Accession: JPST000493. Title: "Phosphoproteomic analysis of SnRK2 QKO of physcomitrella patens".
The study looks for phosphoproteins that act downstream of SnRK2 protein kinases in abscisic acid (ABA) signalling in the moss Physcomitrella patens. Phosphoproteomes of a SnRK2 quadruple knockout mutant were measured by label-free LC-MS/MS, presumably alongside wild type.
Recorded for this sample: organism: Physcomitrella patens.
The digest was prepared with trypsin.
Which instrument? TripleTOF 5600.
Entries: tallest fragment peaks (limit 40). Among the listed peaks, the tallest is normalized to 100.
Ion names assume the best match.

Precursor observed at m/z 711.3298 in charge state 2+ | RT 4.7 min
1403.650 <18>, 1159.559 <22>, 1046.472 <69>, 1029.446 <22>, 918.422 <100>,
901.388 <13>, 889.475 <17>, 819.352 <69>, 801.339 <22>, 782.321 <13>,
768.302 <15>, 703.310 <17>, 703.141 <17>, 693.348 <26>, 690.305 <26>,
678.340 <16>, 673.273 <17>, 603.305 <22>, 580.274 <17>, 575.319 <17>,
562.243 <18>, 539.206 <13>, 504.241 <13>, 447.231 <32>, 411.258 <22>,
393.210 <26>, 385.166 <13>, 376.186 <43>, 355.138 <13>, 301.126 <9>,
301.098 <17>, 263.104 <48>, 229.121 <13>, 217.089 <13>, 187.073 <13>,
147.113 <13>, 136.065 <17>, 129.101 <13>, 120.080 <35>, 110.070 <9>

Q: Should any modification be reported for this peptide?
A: No reportable modification.

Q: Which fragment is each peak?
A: F immonium (120.08) | y1-H2O (129.10) | y1 (147.11) | int. AD (187.07) | b2 (263.10) | b3 (376.19) | b4 (504.24) | y5 (562.24) | a5 (575.32) | y10 2+ (580.27) | b5 (603.31) | y6-NH3 (673.27) | y6 (690.31) | y7-H2O (801.34) | y7 (819.35) | y8-NH3 (901.39) | y8 (918.42) | y9-NH3 (1029.45) | y9 (1046.47) | y10 (1159.56)

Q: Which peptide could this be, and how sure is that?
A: FDIQVEQDNADK
Confidence in the match: 0.99
Not ruled out: none